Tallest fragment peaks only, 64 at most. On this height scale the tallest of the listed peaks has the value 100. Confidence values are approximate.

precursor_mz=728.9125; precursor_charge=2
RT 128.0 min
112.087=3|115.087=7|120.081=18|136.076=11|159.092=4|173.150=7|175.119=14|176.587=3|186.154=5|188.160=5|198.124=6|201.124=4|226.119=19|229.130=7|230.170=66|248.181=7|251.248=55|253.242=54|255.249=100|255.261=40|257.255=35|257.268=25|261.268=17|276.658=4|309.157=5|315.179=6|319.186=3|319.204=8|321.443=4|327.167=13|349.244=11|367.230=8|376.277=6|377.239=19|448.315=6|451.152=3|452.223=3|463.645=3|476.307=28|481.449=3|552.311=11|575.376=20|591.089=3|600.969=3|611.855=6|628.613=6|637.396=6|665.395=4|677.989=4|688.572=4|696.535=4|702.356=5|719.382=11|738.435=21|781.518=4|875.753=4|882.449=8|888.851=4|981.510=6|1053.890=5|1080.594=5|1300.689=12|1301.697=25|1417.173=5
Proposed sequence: [TMT6plex]-FVVYPQTFAR
Reliability: 0.99
Chemical formula: C68[13C]4H106N15[15N]O16; Calculated monoisotopic mass: 1455.8077 Da; Error: +1.9 ppm; Intensity explained: 33%; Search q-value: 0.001; Protein match: Mitochondrial ribosomal protein S30 (A0A3Q2D433); Residues: 81-90; Taxon: Cyprinodon variegatus; Residues the ladder does not order: P5-A9
Labelled peaks:
112.087: imm R-NH3
120.081: imm F
136.076: imm Y
175.119: y1
229.130: y2-NH3
230.170: whole tag
309.157: int. PQT-H2O
327.167: int. PQT
349.244: a1
377.239: b1
448.315: a2
476.307: b2
575.376: b3
702.356: y6-NH3
719.382: y6
738.435: b4
882.449: y7
981.510: y8
1080.594: y9

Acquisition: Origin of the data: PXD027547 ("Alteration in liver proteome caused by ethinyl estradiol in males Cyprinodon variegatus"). The specimen is from Cyprinodon variegatus. Experimental condition: run type: fraction series; material: liver; sex: male; TMT mix: 5 ethinyl estradiol 100 ng/L pools and 5 solvent control (DMSO) pools; time: 7 days exposure. The proteins underwent trypsin digestion. Measurements were performed with LTQ Orbitrap Elite as the instrument.